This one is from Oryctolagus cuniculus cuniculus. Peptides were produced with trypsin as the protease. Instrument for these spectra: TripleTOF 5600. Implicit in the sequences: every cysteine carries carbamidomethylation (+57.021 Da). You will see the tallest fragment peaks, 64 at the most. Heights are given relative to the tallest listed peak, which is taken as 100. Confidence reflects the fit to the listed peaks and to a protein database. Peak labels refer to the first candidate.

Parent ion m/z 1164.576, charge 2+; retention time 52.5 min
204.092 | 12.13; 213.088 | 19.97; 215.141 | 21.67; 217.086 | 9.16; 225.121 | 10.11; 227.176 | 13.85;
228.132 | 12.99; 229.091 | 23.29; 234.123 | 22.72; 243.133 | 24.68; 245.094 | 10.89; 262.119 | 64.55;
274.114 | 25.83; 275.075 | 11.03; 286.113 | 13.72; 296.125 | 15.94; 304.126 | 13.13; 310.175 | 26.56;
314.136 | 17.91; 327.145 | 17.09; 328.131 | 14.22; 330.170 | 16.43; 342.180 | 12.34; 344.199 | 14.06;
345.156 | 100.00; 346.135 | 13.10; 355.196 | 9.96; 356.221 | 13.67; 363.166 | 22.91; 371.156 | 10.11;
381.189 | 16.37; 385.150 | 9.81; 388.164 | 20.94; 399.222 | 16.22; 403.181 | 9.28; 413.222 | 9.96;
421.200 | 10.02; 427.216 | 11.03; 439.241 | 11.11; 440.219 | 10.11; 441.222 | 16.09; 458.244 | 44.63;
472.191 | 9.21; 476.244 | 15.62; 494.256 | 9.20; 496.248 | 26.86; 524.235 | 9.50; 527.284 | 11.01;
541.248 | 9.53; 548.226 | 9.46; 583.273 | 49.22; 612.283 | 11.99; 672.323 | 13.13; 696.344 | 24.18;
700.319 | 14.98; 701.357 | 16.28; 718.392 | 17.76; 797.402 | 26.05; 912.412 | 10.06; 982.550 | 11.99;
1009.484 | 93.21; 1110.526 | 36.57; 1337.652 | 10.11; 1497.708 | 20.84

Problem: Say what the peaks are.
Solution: [(310.18, "y(2) +YK"), (496.25, "y(4) +GE"), (583.27, "y(5) +S"), (696.34, "y(6) +L"), (797.40, "y(7) +T"), (1009.48, "y(9) +PD"), (1110.53, "y(10) +T"), (1337.65, "y(12) +NL"), (1497.71, "y(13) +C"), (262.12, "b(2) +NF"), (363.17, "b(3) +T"), (476.24, "b(4) +L"), (421.20, "y(3)-H2O"), (245.09, "b(2)-NH3"), (345.16, "b(3)-H2O"), (346.14, "b(3)-NH3"), (458.24, "b(4)-H2O"), (701.36, "b(6)-NH3"), (234.12, "a(2)"), (213.09, "int PD"), (225.12, "int LE-H2O"), (227.18, "int LL"), (228.13, "int NL"), (243.13, "int LE"), (296.13, "int TPD-H2O"), (314.14, "int TPD"), (388.16, "int ICN"), (427.22, "int LTPD")]

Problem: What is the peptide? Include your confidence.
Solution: NFTLLEICNLTPDTLSGEYK (very high, 99%)

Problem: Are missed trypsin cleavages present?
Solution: No missed cleavages.

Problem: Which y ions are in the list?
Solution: y2, y4, y5, y6, y7, y9, y10, y12 and y13.

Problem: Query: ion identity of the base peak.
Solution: That peak, m/z 345.156, is b(3)-H2O: the first 3 residues (NFT), charge 1+ after loss of water.